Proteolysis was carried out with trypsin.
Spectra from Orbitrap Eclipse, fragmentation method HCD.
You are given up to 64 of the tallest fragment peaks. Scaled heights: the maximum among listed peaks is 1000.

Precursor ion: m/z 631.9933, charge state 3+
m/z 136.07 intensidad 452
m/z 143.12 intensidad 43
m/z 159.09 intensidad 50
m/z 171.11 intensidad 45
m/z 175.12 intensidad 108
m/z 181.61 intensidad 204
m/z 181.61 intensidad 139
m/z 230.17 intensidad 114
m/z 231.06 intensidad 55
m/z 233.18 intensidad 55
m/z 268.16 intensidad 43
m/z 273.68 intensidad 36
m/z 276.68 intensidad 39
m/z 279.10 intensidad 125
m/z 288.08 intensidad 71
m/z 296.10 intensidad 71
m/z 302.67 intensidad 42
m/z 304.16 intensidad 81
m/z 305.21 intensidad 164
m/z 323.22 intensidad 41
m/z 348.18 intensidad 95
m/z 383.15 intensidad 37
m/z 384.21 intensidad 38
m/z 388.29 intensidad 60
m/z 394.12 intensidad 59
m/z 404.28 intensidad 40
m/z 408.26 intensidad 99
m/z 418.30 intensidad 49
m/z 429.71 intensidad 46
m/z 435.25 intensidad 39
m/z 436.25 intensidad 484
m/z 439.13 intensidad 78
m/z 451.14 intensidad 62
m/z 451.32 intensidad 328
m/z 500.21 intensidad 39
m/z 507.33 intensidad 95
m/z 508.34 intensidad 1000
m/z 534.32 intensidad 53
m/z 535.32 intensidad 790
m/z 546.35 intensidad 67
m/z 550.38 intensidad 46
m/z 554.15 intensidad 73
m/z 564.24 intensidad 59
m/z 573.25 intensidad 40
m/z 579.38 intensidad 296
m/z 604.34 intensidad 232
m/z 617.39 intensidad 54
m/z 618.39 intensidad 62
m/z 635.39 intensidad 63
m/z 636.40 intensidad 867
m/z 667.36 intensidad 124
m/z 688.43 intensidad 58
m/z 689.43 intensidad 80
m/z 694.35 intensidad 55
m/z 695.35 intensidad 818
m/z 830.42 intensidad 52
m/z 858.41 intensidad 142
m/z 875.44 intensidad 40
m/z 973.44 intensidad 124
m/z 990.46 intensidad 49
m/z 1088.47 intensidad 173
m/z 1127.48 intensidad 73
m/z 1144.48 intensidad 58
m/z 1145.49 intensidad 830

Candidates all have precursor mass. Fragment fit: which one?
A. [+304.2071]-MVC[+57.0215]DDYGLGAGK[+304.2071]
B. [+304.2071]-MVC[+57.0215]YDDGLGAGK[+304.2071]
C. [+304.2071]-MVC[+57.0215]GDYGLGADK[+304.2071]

Best fit: B

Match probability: 99%
Ion assignments: 136.07 immonium Y, 143.12 int. GL-CO, 171.11 int. GL, 231.06 int. DD, 279.10 int. YD, 288.08 int. DDG, 305.21 whole tag, 394.12 int. YDD, 408.26 a1, 436.25 b1, 439.13 int. C[+57.0215]YD, 451.14 int. YDDG, 451.32 y1, 508.34 y2, 535.32 b2, 554.15 int. C[+57.0215]YDD, 579.38 y3, 636.40 y4, 667.36 a3, 695.35 b3, 830.42 a4, 858.41 b4, 973.44 b5, 1088.47 b6, 1127.48 b7-H2O, 1145.49 b7